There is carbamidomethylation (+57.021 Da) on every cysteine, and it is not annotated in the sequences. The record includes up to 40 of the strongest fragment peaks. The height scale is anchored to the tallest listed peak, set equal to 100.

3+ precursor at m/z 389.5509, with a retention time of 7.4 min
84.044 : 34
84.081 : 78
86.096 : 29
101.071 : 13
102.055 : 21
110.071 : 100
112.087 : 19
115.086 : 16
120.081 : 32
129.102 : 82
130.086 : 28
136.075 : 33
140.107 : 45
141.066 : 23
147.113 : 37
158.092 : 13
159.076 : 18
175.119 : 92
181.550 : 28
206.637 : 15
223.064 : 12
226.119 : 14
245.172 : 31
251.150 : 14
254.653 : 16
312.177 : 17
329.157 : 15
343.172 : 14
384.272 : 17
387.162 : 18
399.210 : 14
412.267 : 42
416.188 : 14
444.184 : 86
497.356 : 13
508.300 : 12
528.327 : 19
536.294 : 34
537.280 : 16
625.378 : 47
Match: RAK(+56.03)LNESHR
Confidence: 90%
Mods: propionylation on K3
Matched intensity: 34%
Bond coverage: 4 of 8
Precursor neutral mass: 1165.631 Da
Stretches of unproven order: R1-K3, L4-E6
Assigned peaks:
imm. E-18: 84.044
imm. L/I: 86.096
imm. E: 102.055
imm. H: 110.071
imm. R-17: 112.087
y1-17: 158.092
y1: 175.119
b3^2+: 206.637
y2: 312.177
a3: 384.272
y3: 399.210
b3: 412.267

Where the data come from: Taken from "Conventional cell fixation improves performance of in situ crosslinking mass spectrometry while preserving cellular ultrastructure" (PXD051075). Species in the dataset: Escherichia coli and Homo sapiens. Recorded for this sample: strain: A549; material: cells; treatment: 4% formaldehyde fixation; dose: 1 mM labeling reagent; time: 30 min labeling; medium: Ham's F-12K with 10% FBS. Enzyme used for proteolysis: trypsin. The measurements used Orbitrap Eclipse as the mass spectrometer and HCD for fragmentation.